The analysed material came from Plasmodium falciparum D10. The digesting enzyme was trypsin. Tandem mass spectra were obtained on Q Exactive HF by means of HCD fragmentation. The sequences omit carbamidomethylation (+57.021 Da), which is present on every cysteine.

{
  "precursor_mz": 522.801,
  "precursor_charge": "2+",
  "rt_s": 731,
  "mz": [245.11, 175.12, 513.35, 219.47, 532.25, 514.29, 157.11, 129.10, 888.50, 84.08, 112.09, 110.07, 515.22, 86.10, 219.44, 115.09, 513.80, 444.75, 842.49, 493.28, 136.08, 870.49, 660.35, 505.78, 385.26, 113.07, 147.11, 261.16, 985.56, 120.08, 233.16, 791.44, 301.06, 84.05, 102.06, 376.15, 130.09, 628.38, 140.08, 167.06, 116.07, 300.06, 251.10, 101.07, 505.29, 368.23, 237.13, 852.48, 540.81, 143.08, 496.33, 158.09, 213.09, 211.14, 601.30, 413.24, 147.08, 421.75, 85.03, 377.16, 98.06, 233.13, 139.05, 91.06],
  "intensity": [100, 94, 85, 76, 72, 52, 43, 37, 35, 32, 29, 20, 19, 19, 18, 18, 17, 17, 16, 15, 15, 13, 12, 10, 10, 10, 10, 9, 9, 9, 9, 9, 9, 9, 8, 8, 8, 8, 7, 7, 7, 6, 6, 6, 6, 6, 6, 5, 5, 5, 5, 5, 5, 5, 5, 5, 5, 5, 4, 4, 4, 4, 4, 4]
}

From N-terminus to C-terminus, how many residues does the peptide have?
Residues: 8.

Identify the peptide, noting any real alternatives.
RPYDKPLR [0.99]

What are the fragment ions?
175.12 -> y1 | 385.26 -> y3 | 513.35 -> y4 | 628.38 -> y5 | 791.44 -> y6 | 888.50 -> y7 | 444.75 -> y7 2+ | 532.25 -> b4 | 660.35 -> b5 | 870.49 -> b7 | 157.11 -> y1-H2O | 158.09 -> y1-NH3 | 368.23 -> y3-NH3 | 496.33 -> y4-NH3 | 237.13 -> b2-NH3 | 515.22 -> b4-NH3 | 852.48 -> b7-H2O | 842.49 -> a7 | 513.80 -> prec-H2O 2+ | 514.29 -> prec-NH3 2+ | 211.14 -> int(PL) | 376.15 -> int(PYD) | 601.30 -> int(PYDKP) | 84.08 -> imm. K-NH3 | 86.10 -> imm. L/I | 112.09 -> imm. R-NH3 | 136.08 -> imm. Y

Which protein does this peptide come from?
Elongation factor 1-alpha (A0A2P1JI60), residues 226 to 233.

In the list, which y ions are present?
y1, y3, y4, y5, y6 and y7.

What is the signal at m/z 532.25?
The peak at m/z 532.25 is the ion b4, which here means the first 4 residues (RPYD), charge 1+.

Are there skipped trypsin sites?
Zero missed sites.